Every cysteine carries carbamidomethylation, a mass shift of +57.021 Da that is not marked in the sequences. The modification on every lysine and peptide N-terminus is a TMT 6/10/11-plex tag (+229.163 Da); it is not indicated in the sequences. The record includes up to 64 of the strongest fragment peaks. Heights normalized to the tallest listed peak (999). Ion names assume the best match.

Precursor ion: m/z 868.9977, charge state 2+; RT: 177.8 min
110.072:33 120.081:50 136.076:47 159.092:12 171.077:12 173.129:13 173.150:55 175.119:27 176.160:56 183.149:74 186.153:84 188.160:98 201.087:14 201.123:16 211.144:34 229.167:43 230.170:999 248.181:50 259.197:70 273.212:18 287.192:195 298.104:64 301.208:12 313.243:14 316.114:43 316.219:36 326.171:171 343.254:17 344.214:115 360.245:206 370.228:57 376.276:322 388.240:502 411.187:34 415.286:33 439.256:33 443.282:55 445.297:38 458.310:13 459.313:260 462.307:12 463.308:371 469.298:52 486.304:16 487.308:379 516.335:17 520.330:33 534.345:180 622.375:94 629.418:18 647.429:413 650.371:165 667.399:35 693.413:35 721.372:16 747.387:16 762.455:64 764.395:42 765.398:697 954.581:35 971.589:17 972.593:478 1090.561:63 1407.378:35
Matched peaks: {"376.276": "y1", "463.308": "y2", "534.345": "y3", "647.429": "y4", "762.455": "y5", "972.593": "y7", "287.192": "b1", "388.240": "b2", "487.308": "b3", "650.371": "b4", "765.398": "b5", "1090.561": "b8", "445.297": "y2-H2O", "516.335": "y3-H2O", "629.418": "y4-H2O", "954.581": "y7-H2O", "370.228": "b2-H2O", "469.298": "b3-H2O", "747.387": "b5-H2O", "259.197": "a1", "360.245": "a2", "459.313": "a3", "622.375": "a4", "173.129": "internal TV-CO", "183.149": "internal PL-CO", "201.123": "internal TV", "211.144": "internal PL", "326.171": "internal DPL", "439.256": "internal PLDL", "136.076": "imm Y", "230.170": "intact tag"}
Rank 1: GTVYDPLDLASK
Conf.: very high
Mods: only the fixed ones
Formula: C73[13C]8H131N15[15N]2O24
Precursor error: +2.7 ppm
Bonds covered: 10 of 11
Observed mass: 1735.981 Da
Order taken from the database: P6-L7

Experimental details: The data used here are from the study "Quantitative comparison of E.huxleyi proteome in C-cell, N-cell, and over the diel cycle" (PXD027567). The sample comes from Emiliania huxleyi. The protease here was trypsin. Recorded with HCD fragmentation (instrument: Q Exactive HF).